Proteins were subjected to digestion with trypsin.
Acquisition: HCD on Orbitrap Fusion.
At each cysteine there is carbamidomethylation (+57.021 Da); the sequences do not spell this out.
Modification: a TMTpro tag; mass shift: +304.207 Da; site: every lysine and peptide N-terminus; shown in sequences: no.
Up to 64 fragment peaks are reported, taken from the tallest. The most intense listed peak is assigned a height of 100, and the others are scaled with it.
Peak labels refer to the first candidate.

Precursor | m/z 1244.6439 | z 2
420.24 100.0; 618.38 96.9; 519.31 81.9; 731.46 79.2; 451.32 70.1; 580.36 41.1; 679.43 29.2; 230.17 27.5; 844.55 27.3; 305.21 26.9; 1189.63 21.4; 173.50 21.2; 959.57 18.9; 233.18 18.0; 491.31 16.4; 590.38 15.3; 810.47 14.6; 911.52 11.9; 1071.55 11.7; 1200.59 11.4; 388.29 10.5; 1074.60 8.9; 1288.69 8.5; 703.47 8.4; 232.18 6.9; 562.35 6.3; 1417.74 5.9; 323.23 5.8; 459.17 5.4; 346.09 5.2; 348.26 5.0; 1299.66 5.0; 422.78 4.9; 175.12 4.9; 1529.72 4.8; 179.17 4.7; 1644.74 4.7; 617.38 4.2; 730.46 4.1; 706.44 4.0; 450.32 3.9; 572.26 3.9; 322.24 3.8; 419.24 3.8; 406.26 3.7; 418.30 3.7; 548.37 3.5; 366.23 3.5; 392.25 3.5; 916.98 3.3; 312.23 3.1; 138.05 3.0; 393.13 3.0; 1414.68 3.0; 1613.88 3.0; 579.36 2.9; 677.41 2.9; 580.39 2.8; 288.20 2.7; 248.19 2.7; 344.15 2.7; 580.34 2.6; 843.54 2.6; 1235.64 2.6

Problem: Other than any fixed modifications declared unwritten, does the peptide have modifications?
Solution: No reportable modification.

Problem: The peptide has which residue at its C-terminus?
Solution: Lysine, i.e. K.

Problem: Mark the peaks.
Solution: y1+ +K 451.32, y2+ +E 580.36, y3+ +V 679.43, y4+ +M 810.47, y5+ +T 911.52, y6+ +C 1071.55, y7+ +E 1200.59, y8+ +V 1299.66, y9+ +D 1414.68, y10+ +D 1529.72, y11+ +D 1644.74, b1+ +D 420.24, b2+ +V 519.31, b3+ +V 618.38, b4+ +L 731.46, b5+ +I 844.55, b6+ +D 959.57, b7+ +D 1074.60, b8+ +D 1189.63, b9+ +V 1288.69, b10+ +E 1417.74, y2-H2O+ 562.35, a1+ 392.25, a2+ 491.31, a3+ 590.38, a4+ 703.47, precursor-H2O++ 1235.64, internal-VVL 312.23, internal-IDD 344.15, internal-DDD 346.09, internal-CTM 393.13, internal-IDDD 459.17, cleaved tag 305.21

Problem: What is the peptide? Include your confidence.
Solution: DVVLIDDDVECTMVEK
Confidence: near certain, 99%
Lower-ranked matches: none in contention

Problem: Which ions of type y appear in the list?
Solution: y1, y2, y3, y4, y5, y6, y7, y8, y9, y10 and y11.

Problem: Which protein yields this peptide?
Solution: Protein kinase C delta type (Prkcd, P09215), residues 381 to 396.